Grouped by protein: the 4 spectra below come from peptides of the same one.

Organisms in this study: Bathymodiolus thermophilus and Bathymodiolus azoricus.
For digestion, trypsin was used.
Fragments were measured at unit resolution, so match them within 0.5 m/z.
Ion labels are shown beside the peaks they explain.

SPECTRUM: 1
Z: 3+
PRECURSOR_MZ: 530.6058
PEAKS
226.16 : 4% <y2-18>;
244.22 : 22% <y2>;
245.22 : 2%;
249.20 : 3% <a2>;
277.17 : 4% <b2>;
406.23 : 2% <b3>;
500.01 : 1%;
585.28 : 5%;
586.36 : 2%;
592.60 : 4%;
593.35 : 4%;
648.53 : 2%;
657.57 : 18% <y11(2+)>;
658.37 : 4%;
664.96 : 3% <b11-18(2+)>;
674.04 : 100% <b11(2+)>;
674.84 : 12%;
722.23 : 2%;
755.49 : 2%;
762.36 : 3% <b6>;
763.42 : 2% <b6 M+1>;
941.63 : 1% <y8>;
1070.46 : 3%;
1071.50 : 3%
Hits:
#1 FEEWGLPLMKDPK, near certain

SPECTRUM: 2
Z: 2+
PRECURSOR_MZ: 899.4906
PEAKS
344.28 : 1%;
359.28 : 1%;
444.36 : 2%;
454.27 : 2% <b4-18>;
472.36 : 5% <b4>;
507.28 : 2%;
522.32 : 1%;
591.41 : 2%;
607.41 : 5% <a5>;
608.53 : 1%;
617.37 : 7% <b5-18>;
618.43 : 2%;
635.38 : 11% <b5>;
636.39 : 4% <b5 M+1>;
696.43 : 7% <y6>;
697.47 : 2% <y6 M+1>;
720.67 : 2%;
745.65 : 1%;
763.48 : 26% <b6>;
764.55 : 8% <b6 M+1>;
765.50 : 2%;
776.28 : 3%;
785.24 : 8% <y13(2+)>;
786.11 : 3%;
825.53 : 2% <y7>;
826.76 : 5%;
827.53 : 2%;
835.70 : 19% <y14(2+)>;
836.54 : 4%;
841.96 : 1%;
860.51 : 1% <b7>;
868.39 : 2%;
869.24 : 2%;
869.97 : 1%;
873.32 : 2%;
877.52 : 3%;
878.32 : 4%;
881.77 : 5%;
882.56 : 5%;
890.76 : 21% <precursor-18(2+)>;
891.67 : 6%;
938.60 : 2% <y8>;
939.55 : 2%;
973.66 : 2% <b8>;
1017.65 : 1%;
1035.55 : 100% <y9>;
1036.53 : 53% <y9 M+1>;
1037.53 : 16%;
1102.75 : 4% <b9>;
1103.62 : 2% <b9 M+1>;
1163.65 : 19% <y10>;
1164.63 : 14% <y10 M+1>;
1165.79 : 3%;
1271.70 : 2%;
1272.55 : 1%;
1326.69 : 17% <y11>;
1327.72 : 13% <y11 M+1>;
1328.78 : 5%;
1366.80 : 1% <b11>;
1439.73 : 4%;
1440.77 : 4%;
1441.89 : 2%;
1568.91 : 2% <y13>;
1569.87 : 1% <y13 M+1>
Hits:
#1 KTEIYKPLETYTVGR, near certain

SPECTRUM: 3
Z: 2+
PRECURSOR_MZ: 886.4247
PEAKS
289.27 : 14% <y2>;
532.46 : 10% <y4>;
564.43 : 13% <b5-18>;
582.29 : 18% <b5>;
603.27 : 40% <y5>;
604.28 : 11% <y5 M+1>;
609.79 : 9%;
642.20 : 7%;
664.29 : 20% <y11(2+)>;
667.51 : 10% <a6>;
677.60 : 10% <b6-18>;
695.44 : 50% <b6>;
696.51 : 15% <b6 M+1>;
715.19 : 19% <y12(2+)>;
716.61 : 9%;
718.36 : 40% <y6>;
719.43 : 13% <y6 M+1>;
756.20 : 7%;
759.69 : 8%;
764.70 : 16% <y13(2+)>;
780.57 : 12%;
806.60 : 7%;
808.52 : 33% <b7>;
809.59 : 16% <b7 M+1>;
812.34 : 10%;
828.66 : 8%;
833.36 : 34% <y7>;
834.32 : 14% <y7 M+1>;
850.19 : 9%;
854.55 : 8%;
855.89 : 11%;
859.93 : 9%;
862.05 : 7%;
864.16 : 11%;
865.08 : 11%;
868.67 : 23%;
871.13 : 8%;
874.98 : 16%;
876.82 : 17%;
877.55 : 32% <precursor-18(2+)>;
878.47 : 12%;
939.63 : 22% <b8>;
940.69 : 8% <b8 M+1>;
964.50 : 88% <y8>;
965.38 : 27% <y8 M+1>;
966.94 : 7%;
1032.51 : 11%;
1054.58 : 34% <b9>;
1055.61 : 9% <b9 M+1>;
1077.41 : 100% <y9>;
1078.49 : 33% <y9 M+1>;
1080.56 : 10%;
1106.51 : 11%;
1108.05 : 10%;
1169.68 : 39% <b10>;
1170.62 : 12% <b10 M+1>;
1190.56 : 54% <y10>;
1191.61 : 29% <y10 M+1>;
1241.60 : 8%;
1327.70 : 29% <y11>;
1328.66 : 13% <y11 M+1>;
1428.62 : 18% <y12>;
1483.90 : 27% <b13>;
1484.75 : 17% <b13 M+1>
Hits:
#1 IMVTHLLMDDAQDNR, near certain

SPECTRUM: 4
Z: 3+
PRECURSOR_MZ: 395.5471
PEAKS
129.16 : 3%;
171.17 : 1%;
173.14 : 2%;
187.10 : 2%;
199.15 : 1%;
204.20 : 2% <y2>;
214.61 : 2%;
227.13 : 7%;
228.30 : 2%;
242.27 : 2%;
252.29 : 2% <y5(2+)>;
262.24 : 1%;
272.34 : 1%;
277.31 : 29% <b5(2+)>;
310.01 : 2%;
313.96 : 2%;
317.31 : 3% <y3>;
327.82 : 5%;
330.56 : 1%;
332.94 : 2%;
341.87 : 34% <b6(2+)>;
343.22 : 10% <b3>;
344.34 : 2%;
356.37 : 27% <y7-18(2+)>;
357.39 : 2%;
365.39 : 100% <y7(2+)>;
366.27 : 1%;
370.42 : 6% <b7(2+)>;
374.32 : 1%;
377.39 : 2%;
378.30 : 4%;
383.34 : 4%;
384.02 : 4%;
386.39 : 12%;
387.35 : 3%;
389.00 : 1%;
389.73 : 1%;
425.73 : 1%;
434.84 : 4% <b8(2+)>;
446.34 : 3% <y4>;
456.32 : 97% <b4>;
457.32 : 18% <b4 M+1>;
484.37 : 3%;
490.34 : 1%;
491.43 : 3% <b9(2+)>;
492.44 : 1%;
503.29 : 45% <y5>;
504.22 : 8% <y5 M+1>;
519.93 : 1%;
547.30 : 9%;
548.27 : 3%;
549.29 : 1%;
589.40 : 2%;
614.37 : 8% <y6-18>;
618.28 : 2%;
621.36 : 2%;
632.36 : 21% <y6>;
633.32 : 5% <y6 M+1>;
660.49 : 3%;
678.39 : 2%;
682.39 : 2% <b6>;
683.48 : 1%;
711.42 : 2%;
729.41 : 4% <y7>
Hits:
#1 RADLPEGELGK, near certain

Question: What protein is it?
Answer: AprA (aprA, A8JZM3, Bathymodiolus thermophilus).

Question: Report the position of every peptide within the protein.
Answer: FEEWGLPLMKDPK (106-118), RADLPEGELGK (119-129), IMVTHLLMDDAQDNR (166-180), KTEIYKPLETYTVGR (476-490).

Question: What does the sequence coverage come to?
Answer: Covered residues: 54/578 (9%).